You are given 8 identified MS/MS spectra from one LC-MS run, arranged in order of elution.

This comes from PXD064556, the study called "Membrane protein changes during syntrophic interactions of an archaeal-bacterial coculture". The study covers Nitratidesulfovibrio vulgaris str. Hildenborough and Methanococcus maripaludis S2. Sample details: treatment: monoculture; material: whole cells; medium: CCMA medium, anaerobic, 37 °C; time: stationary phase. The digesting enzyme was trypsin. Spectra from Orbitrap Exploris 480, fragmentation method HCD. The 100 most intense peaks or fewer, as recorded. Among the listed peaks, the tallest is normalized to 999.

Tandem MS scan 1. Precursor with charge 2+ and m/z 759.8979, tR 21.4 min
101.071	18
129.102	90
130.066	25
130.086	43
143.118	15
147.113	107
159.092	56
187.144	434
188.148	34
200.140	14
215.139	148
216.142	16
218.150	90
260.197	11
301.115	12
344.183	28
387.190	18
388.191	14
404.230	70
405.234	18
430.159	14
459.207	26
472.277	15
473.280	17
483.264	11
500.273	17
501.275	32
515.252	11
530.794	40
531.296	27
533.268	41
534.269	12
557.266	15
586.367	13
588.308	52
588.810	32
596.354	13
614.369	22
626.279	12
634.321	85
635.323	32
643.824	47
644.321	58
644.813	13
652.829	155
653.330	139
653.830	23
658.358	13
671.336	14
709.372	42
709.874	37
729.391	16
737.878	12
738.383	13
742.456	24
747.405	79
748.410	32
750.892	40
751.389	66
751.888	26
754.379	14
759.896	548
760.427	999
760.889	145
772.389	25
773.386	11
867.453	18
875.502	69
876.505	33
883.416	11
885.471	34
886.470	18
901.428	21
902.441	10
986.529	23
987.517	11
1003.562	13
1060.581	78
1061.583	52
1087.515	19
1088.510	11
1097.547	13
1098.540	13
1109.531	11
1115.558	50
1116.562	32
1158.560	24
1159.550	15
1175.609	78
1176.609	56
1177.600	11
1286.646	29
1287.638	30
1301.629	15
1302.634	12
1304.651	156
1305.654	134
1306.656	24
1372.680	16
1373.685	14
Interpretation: TIEDGQKITEWAK [very high]
Monoisotopic mass: 1517.7726 Da
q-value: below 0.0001
Species: Methanococcus maripaludis
Order not shown by the fragments: none
Matched peaks:
* 101.071 = immonium Q
* 129.102 = y1-18
* 130.086 = y1-17
* 147.113 = y1
* 159.092 = immonium W
* 187.144 = a2
* 188.148 = a2 M+1
* 200.140 = y2-18
* 215.139 = b2
* 216.142 = b2 M+1
* 218.150 = y2
* 301.115 = internal DGQ
* 344.183 = b3
* 404.230 = y3
* 405.234 = y3 M+1
* 430.159 = internal EDGQ
* 459.207 = b4
* 472.277 = internal KITE
* 530.794 = y9^2+
* 531.296 = y9^2+ M+1
* 533.268 = y4
* 534.269 = y4 M+1
* 588.308 = y10^2+
* 588.810 = y10^2+ M+1
* 626.279 = b6-18
* 634.321 = y5
* 635.323 = y5 M+1
* 643.824 = y11-18^2+
* 644.321 = y11-17^2+
* 652.829 = y11^2+
* 653.330 = y11^2+ M+1
* 653.830 = y11^2+ M+2
* 709.372 = y12^2+
* 709.874 = y12^2+ M+1
* 729.391 = y6-18
* 747.405 = y6
* 748.410 = y6 M+1
* 750.892 = p-18^2+
* 751.389 = p-17^2+
* 751.888 = p-17^2+ M+1
* 754.379 = b7-18
* 759.896 = p^2+
* 772.389 = b7
* 773.386 = b7 M+1
* 867.453 = b8-18
* 875.502 = y7
* 876.505 = y7 M+1
* 885.471 = b8
* 886.470 = b8 M+1
* 1003.562 = y8
* 1060.581 = y9
* 1061.583 = y9 M+1
* 1097.547 = b10-18
* 1098.540 = b10-17
* 1115.558 = b10
* 1116.562 = b10 M+1
* 1175.609 = y10
* 1176.609 = y10 M+1
* 1286.646 = y11-18
* 1301.629 = b11
* 1302.634 = b11 M+1
* 1304.651 = y11
* 1305.654 = y11 M+1
* 1306.656 = y11 M+2
* 1372.680 = b12
* 1373.685 = b12 M+1

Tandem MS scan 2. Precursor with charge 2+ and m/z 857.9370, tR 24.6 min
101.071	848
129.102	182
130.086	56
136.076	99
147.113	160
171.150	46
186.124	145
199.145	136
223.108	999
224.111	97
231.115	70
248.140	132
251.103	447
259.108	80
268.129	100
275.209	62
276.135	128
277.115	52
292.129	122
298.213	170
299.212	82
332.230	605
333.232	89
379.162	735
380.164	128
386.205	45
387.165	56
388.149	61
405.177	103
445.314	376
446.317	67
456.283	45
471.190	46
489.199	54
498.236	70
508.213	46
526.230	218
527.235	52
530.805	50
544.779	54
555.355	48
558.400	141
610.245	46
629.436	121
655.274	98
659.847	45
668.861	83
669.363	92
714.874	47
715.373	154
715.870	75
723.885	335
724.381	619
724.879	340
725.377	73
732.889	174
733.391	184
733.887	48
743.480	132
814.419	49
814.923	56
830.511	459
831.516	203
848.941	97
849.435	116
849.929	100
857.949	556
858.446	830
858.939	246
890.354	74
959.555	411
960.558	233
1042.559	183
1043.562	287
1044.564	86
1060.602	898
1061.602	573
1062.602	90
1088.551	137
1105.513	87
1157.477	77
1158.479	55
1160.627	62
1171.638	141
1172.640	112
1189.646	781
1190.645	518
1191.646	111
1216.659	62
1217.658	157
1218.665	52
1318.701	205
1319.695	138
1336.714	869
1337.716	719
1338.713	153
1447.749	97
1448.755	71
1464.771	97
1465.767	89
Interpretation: SYQFETESNALIGKK [very high]
Monoisotopic mass: 1713.8574 Da
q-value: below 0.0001
Species: Methanococcus maripaludis
Order not shown by the fragments: none
Matched peaks:
* 101.071 = immonium Q
* 129.102 = y1-18
* 130.086 = y1-17
* 136.076 = immonium Y
* 147.113 = y1
* 186.124 = internal GK
* 223.108 = a2
* 224.111 = a2 M+1
* 248.140 = internal QF-28
* 251.103 = b2
* 275.209 = y2
* 276.135 = internal QF
* 292.129 = internal YQ
* 298.213 = internal ALI
* 332.230 = y3
* 333.232 = y3 M+1
* 379.162 = b3
* 380.164 = b3 M+1
* 386.205 = internal SNAL
* 387.165 = internal QFE-18
* 405.177 = internal QFE
* 445.314 = y4
* 446.317 = y4 M+1
* 498.236 = a4
* 526.230 = b4
* 527.235 = b4 M+1
* 530.805 = y10^2+
* 558.400 = y5
* 629.436 = y6
* 655.274 = b5
* 668.861 = y12^2+
* 669.363 = y12^2+ M+1
* 723.885 = y13-18^2+
* 724.381 = y13-17^2+
* 724.879 = y13-17^2+ M+1
* 725.377 = y13-17^2+ M+2
* 732.889 = y13^2+
* 733.391 = y13^2+ M+1
* 733.887 = y13^2+ M+2
* 743.480 = y7
* 814.419 = y14^2+
* 814.923 = y14^2+ M+1
* 830.511 = y8
* 831.516 = y8 M+1
* 959.555 = y9
* 960.558 = y9 M+1
* 1060.602 = y10
* 1061.602 = y10 M+1
* 1062.602 = y10 M+2
* 1157.477 = b10
* 1158.479 = b10 M+1
* 1171.638 = y11-18
* 1172.640 = y11-18 M+1
* 1189.646 = y11
* 1190.645 = y11 M+1
* 1191.646 = y11 M+2
* 1318.701 = y12-18
* 1319.695 = y12-18 M+1
* 1336.714 = y12
* 1337.716 = y12 M+1
* 1338.713 = y12 M+2
* 1447.749 = y13-17
* 1448.755 = y13-17 M+1
* 1464.771 = y13
* 1465.767 = y13 M+1

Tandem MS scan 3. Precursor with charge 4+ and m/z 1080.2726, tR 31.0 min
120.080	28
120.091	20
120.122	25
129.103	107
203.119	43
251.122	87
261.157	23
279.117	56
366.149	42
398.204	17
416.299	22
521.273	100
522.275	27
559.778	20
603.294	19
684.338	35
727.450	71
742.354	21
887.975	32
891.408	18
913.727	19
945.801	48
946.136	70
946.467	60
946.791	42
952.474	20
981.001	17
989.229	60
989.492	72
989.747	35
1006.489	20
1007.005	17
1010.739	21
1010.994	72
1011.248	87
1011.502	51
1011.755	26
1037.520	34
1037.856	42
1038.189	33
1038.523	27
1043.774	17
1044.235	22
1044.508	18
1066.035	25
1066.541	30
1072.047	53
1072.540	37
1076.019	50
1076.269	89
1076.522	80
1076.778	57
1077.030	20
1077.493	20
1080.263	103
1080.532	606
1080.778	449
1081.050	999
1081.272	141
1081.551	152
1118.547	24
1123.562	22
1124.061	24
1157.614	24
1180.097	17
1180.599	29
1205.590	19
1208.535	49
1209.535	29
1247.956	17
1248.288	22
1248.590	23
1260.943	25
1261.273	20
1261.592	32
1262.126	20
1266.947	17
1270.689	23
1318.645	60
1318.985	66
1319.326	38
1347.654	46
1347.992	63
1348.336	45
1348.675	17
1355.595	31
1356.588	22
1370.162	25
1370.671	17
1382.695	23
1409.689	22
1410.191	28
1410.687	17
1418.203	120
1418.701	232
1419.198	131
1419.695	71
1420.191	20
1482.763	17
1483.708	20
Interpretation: FMSPDGKQTTDFKPSEYLDNIGEHVVGHNYVKYPYNK [very high]
Monoisotopic mass: 4317.0477 Da
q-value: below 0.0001
Species: Methanococcus maripaludis
Order not shown by the fragments: F1-M2, P4-Q8, T9-D11, P14-Y17, N20-I21, G22-V26, G27-K32, P34-Y35, N36-K37
Matched peaks:
* 120.080 = immonium F
* 129.103 = y1-18
* 251.122 = a2
* 261.157 = y2
* 279.117 = b2
* 366.149 = b3
* 398.204 = y6-17^2+
* 521.273 = y4
* 522.275 = y4 M+1
* 684.338 = y5
* 742.354 = b13^2+
* 891.408 = b8
* 945.801 = y24^3+
* 946.136 = y24^3+ M+1
* 946.467 = y24^3+ M+2
* 952.474 = y16^2+
* 1010.739 = y35^4+
* 1010.994 = y35^4+ M+1
* 1011.248 = y35^4+ M+2
* 1011.502 = y35^4+ M+3
* 1037.520 = y26^3+
* 1037.856 = y26^3+ M+1
* 1038.189 = y26^3+ M+2
* 1038.523 = y26^3+ M+3
* 1066.035 = y18^2+
* 1066.541 = y18^2+ M+1
* 1076.019 = p-17^4+
* 1076.269 = p-17^4+ M+1
* 1076.522 = p-17^4+ M+2
* 1076.778 = p-17^4+ M+3
* 1123.562 = y19^2+
* 1124.061 = y19^2+ M+1
* 1180.097 = y20^2+
* 1180.599 = y20^2+ M+1
* 1208.535 = b11
* 1209.535 = b11 M+1
* 1355.595 = b12
* 1356.588 = b12 M+1
* 1382.695 = y11
* 1409.689 = y24-17^2+
* 1410.191 = y24-17^2+ M+1
* 1410.687 = y24-17^2+ M+2
* 1418.203 = y24^2+
* 1418.701 = y24^2+ M+1
* 1419.198 = y24^2+ M+2
* 1419.695 = y24^2+ M+3
* 1483.708 = b13

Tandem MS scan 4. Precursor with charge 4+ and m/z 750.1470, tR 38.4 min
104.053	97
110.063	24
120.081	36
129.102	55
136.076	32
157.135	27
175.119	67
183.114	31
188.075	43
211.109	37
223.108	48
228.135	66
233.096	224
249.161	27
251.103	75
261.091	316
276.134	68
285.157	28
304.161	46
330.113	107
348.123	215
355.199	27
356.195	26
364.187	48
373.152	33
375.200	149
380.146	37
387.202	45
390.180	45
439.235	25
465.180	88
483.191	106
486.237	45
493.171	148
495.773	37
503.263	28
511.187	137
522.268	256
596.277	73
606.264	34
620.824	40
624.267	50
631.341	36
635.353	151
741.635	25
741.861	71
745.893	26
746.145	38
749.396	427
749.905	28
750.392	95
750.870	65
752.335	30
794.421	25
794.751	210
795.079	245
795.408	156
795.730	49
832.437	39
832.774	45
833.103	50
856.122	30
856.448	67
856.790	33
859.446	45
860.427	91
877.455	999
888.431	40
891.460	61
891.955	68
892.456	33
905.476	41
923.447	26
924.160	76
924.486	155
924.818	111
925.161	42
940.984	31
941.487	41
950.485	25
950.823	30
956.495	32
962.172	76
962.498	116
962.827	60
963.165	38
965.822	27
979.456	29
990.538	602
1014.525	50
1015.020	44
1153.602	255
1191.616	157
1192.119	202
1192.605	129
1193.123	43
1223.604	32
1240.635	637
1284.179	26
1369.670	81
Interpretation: LNGFAIPEKFVATTKEEAKEYAENLGK [very high]
Monoisotopic mass: 2996.5495 Da
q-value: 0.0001
Species: Methanococcus maripaludis
Order not shown by the fragments: P7-K9, A12-K19, A22-E23, N24-K27
Matched peaks:
* 120.081 = immonium F
* 129.102 = y1-18
* 136.076 = immonium Y
* 211.109 = b2-17
* 228.135 = b2
* 285.157 = b3
* 486.237 = b5-17
* 503.263 = b5
* 631.341 = y6
* 635.353 = b12-18^2+
* 745.893 = p-17^4+
* 746.145 = p-17^4+ M+1
* 794.421 = y7
* 794.751 = y21^3+
* 795.079 = y21^3+ M+1
* 795.408 = y21^3+ M+2
* 832.437 = y22^3+
* 832.774 = y22^3+ M+1
* 833.103 = y22^3+ M+2
* 856.122 = y23^3+
* 856.448 = b23^3+
* 856.790 = b23^3+ M+1
* 891.460 = y16^2+
* 891.955 = y16^2+ M+1
* 892.456 = y16^2+ M+2
* 923.447 = y8
* 924.160 = y25^3+
* 940.984 = y17^2+
* 941.487 = y17^2+ M+1
* 962.172 = y26^3+
* 1014.525 = y18^2+
* 1015.020 = y18^2+ M+1
* 1191.616 = y21^2+
* 1192.119 = y21^2+ M+1
* 1284.179 = b23^2+
Apparently also in the isolation window: MESYIQNLFAER (2+, m/z 750.86): y1 175.119, b2 261.091, y2 304.161, b3 348.123, y3 375.200, b4 511.187, y4 522.268, y6 749.396, b6 752.335, y7 877.455, b8 979.456, y8 990.538, y9 1153.602, y10 1240.635

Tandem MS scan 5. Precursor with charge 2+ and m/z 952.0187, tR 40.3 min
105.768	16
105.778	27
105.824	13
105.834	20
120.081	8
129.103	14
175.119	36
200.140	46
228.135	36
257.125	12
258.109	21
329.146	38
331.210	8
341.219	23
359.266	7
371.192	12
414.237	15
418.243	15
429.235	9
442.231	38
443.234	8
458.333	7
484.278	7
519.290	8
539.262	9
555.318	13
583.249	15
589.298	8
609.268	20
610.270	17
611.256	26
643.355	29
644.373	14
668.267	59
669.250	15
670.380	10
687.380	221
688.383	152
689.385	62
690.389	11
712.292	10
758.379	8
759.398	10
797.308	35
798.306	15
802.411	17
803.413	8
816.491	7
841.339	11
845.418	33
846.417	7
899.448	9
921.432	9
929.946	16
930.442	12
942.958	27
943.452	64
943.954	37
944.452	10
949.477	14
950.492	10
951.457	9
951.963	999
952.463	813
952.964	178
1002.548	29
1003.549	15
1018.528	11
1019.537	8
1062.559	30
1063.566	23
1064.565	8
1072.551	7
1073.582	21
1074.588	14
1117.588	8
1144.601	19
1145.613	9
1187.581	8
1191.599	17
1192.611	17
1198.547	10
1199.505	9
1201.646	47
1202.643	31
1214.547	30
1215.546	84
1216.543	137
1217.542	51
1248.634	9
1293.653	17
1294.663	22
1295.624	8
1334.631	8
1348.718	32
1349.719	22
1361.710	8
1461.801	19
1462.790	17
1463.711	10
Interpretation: AADAILFGAAGETAADVIVK [very high]
Monoisotopic mass: 1902.0098 Da
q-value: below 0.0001
Species: Methanococcus maripaludis
Order not shown by the fragments: A1-D3, G11-E12, T13-D16, I18-K20
Matched peaks:
* 120.081 = immonium F
* 129.103 = y1-18
* 258.109 = b3
* 329.146 = b4
* 359.266 = y3
* 414.237 = a5
* 442.231 = b5
* 443.234 = b5 M+1
* 458.333 = y4
* 555.318 = b6
* 759.398 = b8
* 816.491 = y8
* 1002.548 = y10
* 1003.549 = y10 M+1
* 1073.582 = y11
* 1074.588 = y11 M+1
* 1201.646 = y13
* 1202.643 = y13 M+1
* 1348.718 = y14
* 1349.719 = y14 M+1
* 1461.801 = y15

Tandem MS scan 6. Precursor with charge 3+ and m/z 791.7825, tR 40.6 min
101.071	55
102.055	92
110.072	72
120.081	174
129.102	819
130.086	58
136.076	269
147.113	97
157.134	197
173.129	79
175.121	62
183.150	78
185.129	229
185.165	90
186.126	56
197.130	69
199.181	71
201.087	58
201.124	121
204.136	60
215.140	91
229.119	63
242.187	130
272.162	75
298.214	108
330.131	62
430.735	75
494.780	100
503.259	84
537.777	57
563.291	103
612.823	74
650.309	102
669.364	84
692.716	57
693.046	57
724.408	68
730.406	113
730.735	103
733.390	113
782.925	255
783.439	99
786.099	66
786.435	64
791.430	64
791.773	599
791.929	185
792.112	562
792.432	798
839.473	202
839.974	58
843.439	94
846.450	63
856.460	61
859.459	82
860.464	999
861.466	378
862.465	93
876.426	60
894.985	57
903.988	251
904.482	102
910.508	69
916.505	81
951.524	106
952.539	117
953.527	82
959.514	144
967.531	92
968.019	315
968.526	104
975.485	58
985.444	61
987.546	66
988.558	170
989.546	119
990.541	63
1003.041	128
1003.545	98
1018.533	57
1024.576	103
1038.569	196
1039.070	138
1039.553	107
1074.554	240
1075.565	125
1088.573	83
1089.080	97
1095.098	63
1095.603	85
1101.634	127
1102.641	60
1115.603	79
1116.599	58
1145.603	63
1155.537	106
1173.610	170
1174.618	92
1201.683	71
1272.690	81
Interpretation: ALIAADKFEDVVLKPLFGNQGK [very high]
Monoisotopic mass: 2372.3104 Da
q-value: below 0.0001
Species: Methanococcus maripaludis
Order not shown by the fragments: A1-L2, D6-E9, P15-F17, G18-Q20
Matched peaks:
* 101.071 = immonium Q
* 102.055 = immonium E
* 120.081 = immonium F
* 129.102 = y1-18
* 130.086 = y1-17
* 147.113 = y1
* 157.134 = a2
* 185.129 = b2
* 186.126 = y2-18
* 204.136 = y2
* 298.214 = b3
* 430.735 = y8^2+
* 494.780 = y9^2+
* 503.259 = y5
* 537.777 = b10^2+
* 730.406 = y20^3+
* 730.735 = y20^3+ M+1
* 786.099 = p-17^3+
* 786.435 = p-17^3+ M+1
* 843.439 = y8-17
* 860.464 = y8
* 861.466 = y8 M+1
* 862.465 = y8 M+2
* 959.514 = b9
* 967.531 = y17^2+
* 988.558 = y9
* 1003.041 = y18^2+
* 1003.545 = y18^2+ M+1
* 1038.569 = y19^2+
* 1039.070 = y19^2+ M+1
* 1074.554 = b10
* 1075.565 = b10 M+1
* 1095.098 = y20^2+
* 1095.603 = y20^2+ M+1
* 1101.634 = y10
* 1102.641 = y10 M+1
* 1173.610 = b11
* 1174.618 = b11 M+1
* 1272.690 = b12

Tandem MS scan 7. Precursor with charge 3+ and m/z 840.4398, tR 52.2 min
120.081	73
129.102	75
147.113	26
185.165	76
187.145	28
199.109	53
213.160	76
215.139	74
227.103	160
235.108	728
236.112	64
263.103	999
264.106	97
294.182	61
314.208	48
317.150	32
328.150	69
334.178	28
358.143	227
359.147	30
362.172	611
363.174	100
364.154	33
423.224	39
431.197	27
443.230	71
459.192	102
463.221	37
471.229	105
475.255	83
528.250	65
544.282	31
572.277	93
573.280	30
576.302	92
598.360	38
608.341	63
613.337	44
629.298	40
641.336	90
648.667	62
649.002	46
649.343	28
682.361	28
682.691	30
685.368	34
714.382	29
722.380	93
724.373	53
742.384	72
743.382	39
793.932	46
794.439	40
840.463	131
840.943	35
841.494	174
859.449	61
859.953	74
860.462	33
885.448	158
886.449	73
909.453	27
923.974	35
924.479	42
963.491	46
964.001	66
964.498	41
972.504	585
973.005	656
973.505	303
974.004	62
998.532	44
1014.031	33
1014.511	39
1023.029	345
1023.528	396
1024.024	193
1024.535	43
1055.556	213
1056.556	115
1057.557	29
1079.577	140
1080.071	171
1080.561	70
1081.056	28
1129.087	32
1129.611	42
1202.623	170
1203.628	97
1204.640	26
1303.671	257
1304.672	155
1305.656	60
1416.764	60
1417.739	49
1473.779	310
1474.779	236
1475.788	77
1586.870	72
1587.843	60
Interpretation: DFVITPEMIGLTFGIYNGKEFK [very high]
Monoisotopic mass: 2518.2818 Da
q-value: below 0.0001
Species: Methanococcus maripaludis
Order not shown by the fragments: D1-F2, G18-K19
Matched peaks:
* 120.081 = immonium F
* 129.102 = y1-18
* 147.113 = y1
* 185.165 = internal VI-28
* 187.145 = internal IT-28
* 199.109 = internal TP
* 213.160 = internal VI
* 215.139 = internal IT
* 227.103 = internal PE
* 235.108 = a2
* 236.112 = a2 M+1
* 263.103 = b2
* 264.106 = b2 M+1
* 294.182 = y2
* 314.208 = internal VIT
* 328.150 = internal TPE
* 334.178 = a3
* 358.143 = internal PEM
* 359.147 = internal PEM M+1
* 362.172 = b3
* 363.174 = b3 M+1
* 423.224 = y3
* 431.197 = internal EMIG
* 443.230 = y7^2+
* 459.192 = internal TPEM
* 471.229 = internal PEMI
* 475.255 = b4
* 528.250 = internal PEMIG
* 576.302 = b5
* 608.341 = y5
* 641.336 = internal PEMIGL
* 722.380 = y6
* 793.932 = y14^2+
* 794.439 = y14^2+ M+1
* 859.449 = y15^2+
* 859.953 = y15^2+ M+1
* 860.462 = y15^2+ M+2
* 885.448 = y7
* 886.449 = y7 M+1
* 923.974 = y16^2+
* 924.479 = y16^2+ M+1
* 963.491 = y17-18^2+
* 964.001 = y17-17^2+
* 964.498 = y17-17^2+ M+1
* 972.504 = y17^2+
* 973.005 = y17^2+ M+1
* 973.505 = y17^2+ M+2
* 974.004 = y17^2+ M+3
* 998.532 = y8
* 1014.031 = y18-18^2+
* 1014.511 = y18-17^2+
* 1023.029 = y18^2+
* 1023.528 = y18^2+ M+1
* 1024.024 = y18^2+ M+2
* 1024.535 = y18^2+ M+3
* 1055.556 = y9
* 1056.556 = y9 M+1
* 1057.557 = y9 M+2
* 1079.577 = y19^2+
* 1080.071 = y19^2+ M+1
* 1202.623 = y10
* 1203.628 = y10 M+1
* 1204.640 = y10 M+2
* 1303.671 = y11
* 1304.672 = y11 M+1
* 1416.764 = y12
* 1473.779 = y13
* 1474.779 = y13 M+1
* 1475.788 = y13 M+2
* 1586.870 = y14

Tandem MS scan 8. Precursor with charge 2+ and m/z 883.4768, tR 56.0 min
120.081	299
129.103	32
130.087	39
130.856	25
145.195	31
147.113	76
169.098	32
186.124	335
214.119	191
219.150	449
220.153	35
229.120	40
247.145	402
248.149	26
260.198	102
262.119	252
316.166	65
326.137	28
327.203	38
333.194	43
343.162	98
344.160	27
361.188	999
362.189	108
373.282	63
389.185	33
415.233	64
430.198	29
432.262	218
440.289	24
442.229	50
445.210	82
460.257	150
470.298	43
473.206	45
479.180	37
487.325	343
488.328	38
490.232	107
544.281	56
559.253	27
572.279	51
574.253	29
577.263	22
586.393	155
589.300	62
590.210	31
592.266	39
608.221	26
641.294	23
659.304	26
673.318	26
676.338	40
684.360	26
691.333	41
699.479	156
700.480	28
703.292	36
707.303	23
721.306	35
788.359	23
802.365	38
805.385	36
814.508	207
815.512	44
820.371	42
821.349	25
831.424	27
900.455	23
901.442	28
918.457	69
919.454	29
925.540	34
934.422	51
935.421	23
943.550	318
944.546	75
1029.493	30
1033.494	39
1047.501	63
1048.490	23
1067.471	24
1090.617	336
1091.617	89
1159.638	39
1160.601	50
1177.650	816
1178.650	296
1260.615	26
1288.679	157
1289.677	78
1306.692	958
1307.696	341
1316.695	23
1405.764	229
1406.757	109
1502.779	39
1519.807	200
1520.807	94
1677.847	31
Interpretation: VFNVESFEDLVNLLK [very high]
Monoisotopic mass: 1764.9298 Da
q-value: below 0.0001
Species: Methanococcus maripaludis
Order not shown by the fragments: V1-F2
Matched peaks:
* 120.081 = immonium F
* 129.103 = y1-18
* 130.087 = y1-17
* 147.113 = y1
* 186.124 = internal NV-28
* 214.119 = internal NV
* 219.150 = a2
* 220.153 = a2 M+1
* 229.120 = internal VE
* 247.145 = b2
* 248.149 = b2 M+1
* 260.198 = y2
* 262.119 = internal FN
* 327.203 = internal LVN
* 333.194 = a3
* 343.162 = internal NVE
* 344.160 = b3-17
* 361.188 = b3
* 362.189 = b3 M+1
* 373.282 = y3
* 432.262 = a4
* 440.289 = internal LVNL
* 442.229 = internal DLVN
* 460.257 = b4
* 470.298 = y4-17
* 479.180 = internal SFED
* 487.325 = y4
* 488.328 = y4 M+1
* 490.232 = internal FNVE
* 572.279 = b5-17
* 586.393 = y5
* 589.300 = b5
* 659.304 = b6-17
* 676.338 = b6
* 699.479 = y6
* 700.480 = y6 M+1
* 805.385 = b7-18
* 814.508 = y7
* 815.512 = y7 M+1
* 925.540 = y8-18
* 943.550 = y8
* 944.546 = y8 M+1
* 1067.471 = b9
* 1090.617 = y9
* 1091.617 = y9 M+1
* 1159.638 = y10-18
* 1177.650 = y10
* 1178.650 = y10 M+1
* 1288.679 = y11-18
* 1289.677 = y11-18 M+1
* 1306.692 = y11
* 1307.696 = y11 M+1
* 1405.764 = y12
* 1406.757 = y12 M+1
* 1502.779 = y13-17
* 1519.807 = y13
* 1520.807 = y13 M+1